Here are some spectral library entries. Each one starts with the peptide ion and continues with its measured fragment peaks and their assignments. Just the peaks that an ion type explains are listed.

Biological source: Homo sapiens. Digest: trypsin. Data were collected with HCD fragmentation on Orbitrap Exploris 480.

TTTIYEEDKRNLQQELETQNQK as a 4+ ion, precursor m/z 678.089
(129.102, 68)(y1-H2O)  (130.086, 100)(y1-NH3)
(136.076, 39)(immonium Y)  (147.113, 27)(y1)
(175.105, 69)(a2)  (185.092, 27)(b2-H2O)
(187.144, 81)(internal-TI-CO)  (197.129, 10)(internal-TI-H2O)
(203.103, 52)(b2)  (215.139, 28)(internal-TI)
(258.142, 21)(y2-NH3)  (275.171, 8)(y2)
(286.140, 20)(b3-H2O)  (293.113, 11)(internal-YE)
(389.214, 16)(y3)  (500.245, 11)(y4-NH3)
(517.273, 10)(y4)  (618.320, 46)(y5)
(729.356, 17)(y6-H2O)  (747.363, 56)(y6)
(765.037, 18)(y18^3)  (802.733, 8)(y19^3)
(836.424, 23)(y20^3)  (860.449, 36)(y7)
(878.971, 11)(y14^2)  (925.450, 10)(b15^2)
(936.477, 10)(y15^2)  (989.490, 18)(y8)
(1001.002, 10)(y16^2)  (1001.502, 13)(y16^2 isotope)
(1065.527, 16)(y17^2)  (1117.544, 10)(y9)
(1138.550, 15)(y18-NH3^2)  (1147.061, 30)(y18^2)
Match confidence: 99%